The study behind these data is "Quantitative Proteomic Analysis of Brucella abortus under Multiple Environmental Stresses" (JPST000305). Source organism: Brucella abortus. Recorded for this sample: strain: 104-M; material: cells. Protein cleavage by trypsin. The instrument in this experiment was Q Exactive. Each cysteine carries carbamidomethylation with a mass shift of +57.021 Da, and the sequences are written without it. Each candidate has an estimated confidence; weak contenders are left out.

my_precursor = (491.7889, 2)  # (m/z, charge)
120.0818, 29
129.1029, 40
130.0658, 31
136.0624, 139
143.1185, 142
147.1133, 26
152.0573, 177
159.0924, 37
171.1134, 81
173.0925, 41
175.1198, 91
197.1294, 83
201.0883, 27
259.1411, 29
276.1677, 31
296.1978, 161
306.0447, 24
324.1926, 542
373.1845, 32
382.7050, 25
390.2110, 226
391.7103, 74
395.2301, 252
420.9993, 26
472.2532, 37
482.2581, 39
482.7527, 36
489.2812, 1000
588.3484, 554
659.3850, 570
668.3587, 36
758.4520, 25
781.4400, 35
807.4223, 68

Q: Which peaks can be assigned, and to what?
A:
143.1185 int VA-CO
171.1134 int VA
175.1198 y1
197.1294 a2
259.1411 y2-NH3
276.1677 y2
296.1978 a3
324.1926 b3
373.1845 y3-NH3
390.2110 y3
395.2301 b4
472.2532 y4-NH3
489.2812 y4
588.3484 y5
659.3850 y6
758.4520 y7

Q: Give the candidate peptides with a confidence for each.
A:
1. [-17.0265]-QLVAVVNTR 99%

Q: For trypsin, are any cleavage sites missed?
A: Zero missed sites.

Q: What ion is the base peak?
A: The annotation at m/z 489.2812 is y4, which stands for the last 4 residues (VNTR), charge 1+.

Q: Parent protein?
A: Urease subunit alpha 1 (ureC1, Q93T81), residues 512 to 520.